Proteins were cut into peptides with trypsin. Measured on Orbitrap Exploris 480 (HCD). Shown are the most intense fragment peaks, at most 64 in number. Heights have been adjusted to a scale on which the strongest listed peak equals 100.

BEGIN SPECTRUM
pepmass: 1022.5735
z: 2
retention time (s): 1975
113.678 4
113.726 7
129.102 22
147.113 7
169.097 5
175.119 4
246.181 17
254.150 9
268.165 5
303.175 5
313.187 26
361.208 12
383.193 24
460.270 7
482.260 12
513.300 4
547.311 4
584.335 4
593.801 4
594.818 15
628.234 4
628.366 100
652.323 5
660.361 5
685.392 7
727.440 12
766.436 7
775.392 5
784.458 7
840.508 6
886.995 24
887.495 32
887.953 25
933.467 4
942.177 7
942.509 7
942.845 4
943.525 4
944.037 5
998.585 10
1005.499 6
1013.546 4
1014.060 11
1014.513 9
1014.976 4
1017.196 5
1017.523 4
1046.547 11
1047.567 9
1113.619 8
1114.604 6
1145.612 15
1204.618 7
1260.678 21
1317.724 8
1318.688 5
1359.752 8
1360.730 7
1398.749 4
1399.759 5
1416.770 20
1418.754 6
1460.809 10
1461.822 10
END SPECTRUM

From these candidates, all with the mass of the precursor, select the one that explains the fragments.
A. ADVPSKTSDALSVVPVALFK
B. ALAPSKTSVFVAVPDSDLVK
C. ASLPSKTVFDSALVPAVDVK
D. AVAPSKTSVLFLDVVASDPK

C, namely ASLPSKTVFDSALVPAVDVK.

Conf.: almost certain, 99%
Fragment annotation: 129.102 y(1)-H2O, 147.113 y(1), 169.097 int. PA, 246.181 y(2), 254.150 b(3)-H2O, 268.165 int. VPA, 313.187 int. PSK, 361.208 y(3), 383.193 int. PAVD, 460.270 y(4), 482.260 int. PAVDV, 513.300 y(5)-H2O, 584.335 b(6), 593.801 b(12)-H2O^2+, 628.366 y(6), 685.392 b(7), 727.440 y(7), 766.436 b(8)-H2O, 784.458 b(8), 840.508 y(8), 886.995 y(17)^2+, 887.495 y(17)^2+ M+1, 943.525 y(18)^2+, 998.585 y(10), 1013.546 p-H2O^2+, 1014.060 p-NH3^2+, 1046.547 b(10), 1113.619 y(11), 1204.618 b(12), 1260.678 y(12), 1317.724 b(13), 1359.752 y(13), 1398.749 b(14)-H2O, 1399.759 b(14)-NH3, 1416.770 b(14), 1460.809 y(14), 1461.822 y(14) M+1